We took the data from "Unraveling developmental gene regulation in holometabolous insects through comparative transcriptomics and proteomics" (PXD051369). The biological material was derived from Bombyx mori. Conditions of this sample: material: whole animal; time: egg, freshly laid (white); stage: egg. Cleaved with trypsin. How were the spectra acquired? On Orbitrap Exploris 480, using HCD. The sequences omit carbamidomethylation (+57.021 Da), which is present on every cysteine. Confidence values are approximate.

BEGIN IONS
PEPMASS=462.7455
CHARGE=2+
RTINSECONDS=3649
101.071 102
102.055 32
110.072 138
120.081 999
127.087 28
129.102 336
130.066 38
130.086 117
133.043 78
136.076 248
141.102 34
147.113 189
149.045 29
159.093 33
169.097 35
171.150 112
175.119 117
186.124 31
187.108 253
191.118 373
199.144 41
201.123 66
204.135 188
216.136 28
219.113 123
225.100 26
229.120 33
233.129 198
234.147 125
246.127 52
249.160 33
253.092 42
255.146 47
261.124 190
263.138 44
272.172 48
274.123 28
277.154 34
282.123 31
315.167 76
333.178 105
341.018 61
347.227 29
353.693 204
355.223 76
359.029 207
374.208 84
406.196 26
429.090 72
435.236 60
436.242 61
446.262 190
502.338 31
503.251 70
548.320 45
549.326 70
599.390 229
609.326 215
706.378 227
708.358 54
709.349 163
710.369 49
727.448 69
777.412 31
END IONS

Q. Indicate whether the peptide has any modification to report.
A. Modifications to report: none.

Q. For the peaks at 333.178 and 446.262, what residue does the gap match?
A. The residue mass of leucine or isoleucine (L/I) is 113.084, which matches the gap of 113.084.

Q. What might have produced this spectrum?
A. FAPYLEGK
Conf.: 99%

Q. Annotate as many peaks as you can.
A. {"102.055": "Imm-E", "120.081": "Imm-F", "129.102": "y1-H2O", "130.086": "y1-NH3", "136.076": "Imm-Y", "141.102": "int. AP-CO", "147.113": "y1", "169.097": "int. AP", "186.124": "y2-H2O", "187.108": "y2-NH3", "191.118": "a2", "204.135": "y2", "219.113": "b2", "233.129": "int. PY-CO", "249.160": "int. YL-CO", "261.124": "int. PY", "277.154": "int. YL", "315.167": "y3-H2O", "333.178": "y3", "353.693": "y6^2+", "374.208": "int. PYL", "406.196": "int. YLE", "446.262": "y4", "503.251": "int. PYLE", "609.326": "y5", "706.378": "y6", "777.412": "y7"}

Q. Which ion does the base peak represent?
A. At m/z 120.081 the ion is Imm-F, which denotes the immonium ion of phenylalanine.